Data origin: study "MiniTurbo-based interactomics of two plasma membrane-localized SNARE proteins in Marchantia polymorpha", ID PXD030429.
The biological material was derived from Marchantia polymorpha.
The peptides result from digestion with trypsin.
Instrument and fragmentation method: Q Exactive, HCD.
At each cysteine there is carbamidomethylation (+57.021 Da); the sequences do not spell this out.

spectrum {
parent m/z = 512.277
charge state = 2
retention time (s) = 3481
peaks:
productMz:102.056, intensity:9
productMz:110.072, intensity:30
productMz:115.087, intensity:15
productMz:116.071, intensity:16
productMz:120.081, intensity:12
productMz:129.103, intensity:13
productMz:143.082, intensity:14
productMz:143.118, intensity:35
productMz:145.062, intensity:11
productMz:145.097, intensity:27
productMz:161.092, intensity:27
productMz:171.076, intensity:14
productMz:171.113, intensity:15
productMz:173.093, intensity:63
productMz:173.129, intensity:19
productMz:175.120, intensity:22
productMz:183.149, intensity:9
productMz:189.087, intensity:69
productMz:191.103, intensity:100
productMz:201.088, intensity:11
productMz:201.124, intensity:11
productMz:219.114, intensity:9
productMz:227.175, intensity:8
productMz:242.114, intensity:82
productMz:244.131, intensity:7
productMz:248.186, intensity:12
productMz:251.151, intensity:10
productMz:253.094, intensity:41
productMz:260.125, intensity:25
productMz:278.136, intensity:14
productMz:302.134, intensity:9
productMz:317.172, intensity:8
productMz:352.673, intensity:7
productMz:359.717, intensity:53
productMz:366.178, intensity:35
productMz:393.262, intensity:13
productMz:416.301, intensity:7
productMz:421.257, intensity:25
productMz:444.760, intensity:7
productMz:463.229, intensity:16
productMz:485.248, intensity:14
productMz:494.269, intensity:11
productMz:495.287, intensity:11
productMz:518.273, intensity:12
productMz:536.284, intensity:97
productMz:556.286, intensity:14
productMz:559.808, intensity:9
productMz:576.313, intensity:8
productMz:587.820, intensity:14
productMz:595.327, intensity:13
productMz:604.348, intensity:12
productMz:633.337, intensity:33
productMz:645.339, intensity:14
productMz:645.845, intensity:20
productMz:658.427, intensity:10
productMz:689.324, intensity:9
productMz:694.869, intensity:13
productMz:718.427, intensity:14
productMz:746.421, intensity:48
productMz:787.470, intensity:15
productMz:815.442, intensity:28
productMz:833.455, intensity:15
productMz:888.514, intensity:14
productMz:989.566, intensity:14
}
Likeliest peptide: GILHDPISTA
Posterior probability: 99%
Elemental formula: C45H74N12O15 | Bonds covered: 6 of 9 | Precursor neutral mass: 1022.539 Da | Cleavage: one end was not made by the enzyme | Stretches of unproven order: G1-I2, L3-H4, T9-A10
Ions assigned:
191.103	y2
278.136	y3
171.113	b2
421.257	b4
536.284	b5
633.337	b6
317.172	b6^2
746.421	b7
833.455	b8
173.093	y2-H2O
260.125	y3-H2O
518.273	b5-H2O
815.442	b8-H2O
143.118	a2
393.262	a4
718.427	a7
366.178	int(LHD)
463.229	int(LHDP)
110.072	imm H